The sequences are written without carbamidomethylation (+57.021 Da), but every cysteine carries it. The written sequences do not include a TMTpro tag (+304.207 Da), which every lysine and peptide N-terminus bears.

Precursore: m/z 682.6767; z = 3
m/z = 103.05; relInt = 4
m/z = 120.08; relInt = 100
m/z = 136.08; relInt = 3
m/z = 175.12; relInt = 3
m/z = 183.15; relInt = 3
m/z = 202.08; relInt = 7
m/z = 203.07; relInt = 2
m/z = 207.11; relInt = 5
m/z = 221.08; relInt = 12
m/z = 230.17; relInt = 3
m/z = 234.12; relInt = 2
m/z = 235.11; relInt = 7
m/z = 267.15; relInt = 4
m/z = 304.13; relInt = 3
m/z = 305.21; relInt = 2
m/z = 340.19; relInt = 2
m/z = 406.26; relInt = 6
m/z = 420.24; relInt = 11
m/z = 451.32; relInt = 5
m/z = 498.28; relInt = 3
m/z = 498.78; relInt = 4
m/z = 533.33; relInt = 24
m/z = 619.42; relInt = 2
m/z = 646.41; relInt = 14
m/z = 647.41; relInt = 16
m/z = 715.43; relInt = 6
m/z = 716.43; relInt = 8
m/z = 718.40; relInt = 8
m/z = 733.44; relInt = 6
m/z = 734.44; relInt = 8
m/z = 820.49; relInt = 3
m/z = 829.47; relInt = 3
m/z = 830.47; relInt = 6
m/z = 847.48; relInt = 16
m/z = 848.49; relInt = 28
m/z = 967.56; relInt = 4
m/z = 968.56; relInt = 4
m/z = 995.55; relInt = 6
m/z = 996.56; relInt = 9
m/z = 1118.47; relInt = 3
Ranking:
- TPTNPLEEFFEFDR: 90%
Modified residues: only the fixed ones | Calculated mass: 2045.0067 Da | Mass error: +0.8 ppm | Order not fixed by the main ion series: P2-N4, P5-L6, E7-D13
Explained peaks: 175.12: y1, 1118.47: y8, 406.26: b1, 718.40: b4, 340.19: internal PLE, 120.08: imm F, 305.21: cleaved tag

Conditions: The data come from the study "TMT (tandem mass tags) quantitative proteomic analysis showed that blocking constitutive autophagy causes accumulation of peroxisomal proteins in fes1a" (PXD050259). Source species: Arabidopsis thaliana. Recorded for this sample: material: seedlings; medium: MS solid medium. Digested with trypsin. The peptide ions were fragmented by HCD; the mass spectrometer was Q Exactive HF.